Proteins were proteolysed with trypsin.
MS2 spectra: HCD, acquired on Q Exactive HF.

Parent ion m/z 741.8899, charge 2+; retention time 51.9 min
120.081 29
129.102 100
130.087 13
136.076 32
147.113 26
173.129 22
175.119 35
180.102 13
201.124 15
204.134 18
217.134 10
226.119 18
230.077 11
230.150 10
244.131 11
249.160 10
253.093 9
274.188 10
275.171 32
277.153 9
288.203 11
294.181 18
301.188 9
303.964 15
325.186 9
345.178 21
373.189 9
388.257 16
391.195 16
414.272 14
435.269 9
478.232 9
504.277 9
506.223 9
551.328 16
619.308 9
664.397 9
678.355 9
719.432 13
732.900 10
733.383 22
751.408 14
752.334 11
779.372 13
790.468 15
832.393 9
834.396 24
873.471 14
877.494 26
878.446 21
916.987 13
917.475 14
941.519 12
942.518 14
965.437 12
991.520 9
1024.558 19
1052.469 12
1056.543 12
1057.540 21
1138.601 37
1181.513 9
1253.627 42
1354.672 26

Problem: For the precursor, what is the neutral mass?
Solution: 1481.765 Da [(m/z − 1.00728) × 2].

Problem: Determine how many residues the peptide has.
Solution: Number of residues: 13.

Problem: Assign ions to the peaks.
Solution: y1 (175.119), y2 (274.188), y8 (877.494), y9 (1024.558), y10 (1138.601), y11 (1253.627), y12 (1354.672), b2 (230.150), b3 (345.178), p-NH3 2+ (733.383), Imm-F (120.081)

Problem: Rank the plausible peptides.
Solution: KTN(+0.98)NFSAFLANVR, 98%

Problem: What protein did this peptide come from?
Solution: Kinetochore protein Spc25 (SPC25, Q9HBM1), residues 203 to 215.

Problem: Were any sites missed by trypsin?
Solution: Uncut after K1; total 1.